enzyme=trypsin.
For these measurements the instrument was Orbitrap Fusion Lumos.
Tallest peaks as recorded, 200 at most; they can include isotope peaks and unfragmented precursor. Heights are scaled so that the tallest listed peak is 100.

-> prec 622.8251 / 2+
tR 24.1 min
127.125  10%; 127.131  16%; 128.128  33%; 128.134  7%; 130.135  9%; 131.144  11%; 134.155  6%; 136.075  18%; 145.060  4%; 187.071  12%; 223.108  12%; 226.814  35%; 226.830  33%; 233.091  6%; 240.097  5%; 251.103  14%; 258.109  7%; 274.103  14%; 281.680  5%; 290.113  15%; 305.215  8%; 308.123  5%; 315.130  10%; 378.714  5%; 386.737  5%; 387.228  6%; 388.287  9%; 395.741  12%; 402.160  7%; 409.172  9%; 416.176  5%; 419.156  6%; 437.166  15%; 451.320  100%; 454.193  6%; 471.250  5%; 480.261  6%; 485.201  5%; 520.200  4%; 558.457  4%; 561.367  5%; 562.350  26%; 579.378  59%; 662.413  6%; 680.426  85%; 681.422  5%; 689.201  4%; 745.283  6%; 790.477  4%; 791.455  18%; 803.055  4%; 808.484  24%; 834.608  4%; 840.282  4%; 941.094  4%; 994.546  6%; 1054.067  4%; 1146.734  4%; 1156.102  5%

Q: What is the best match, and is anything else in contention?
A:
1. YSGEQTQK[+304.2071] - confident

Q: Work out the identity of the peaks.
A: 451.32 [y1], 680.43 [y3], 579.38 [y2], 128.13 [reporter], 562.35 [y2-17], 808.48 [y4], 136.08 [Y immonium], 791.46 [y4-17], 127.13 [reporter], 290.11 [b3-18], 437.17 [b4], 251.10 [b2], 274.10 [int SGE], 187.07 [int GE], 395.74 [y4-18^2], 223.11 [a2], 131.14 [reporter], 315.13 [int GEQ], 127.13 [reporter], 409.17 [a4], 130.14 [reporter], 305.22 [intact tag], 402.16 [int SGEQ], 258.11 [int EQ], 128.13 [reporter], 134.16 [reporter], 419.16 [b4-18], 233.09 [b2-18], 994.55 [y6], 662.41 [y3-18], 308.12 [b3], 240.10 [int EQ-18], 416.18 [int GEQT], 561.37 [y2-18], 145.06 [int SG], 790.48 [y4-18]

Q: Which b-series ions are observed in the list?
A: b2, b3 and b4.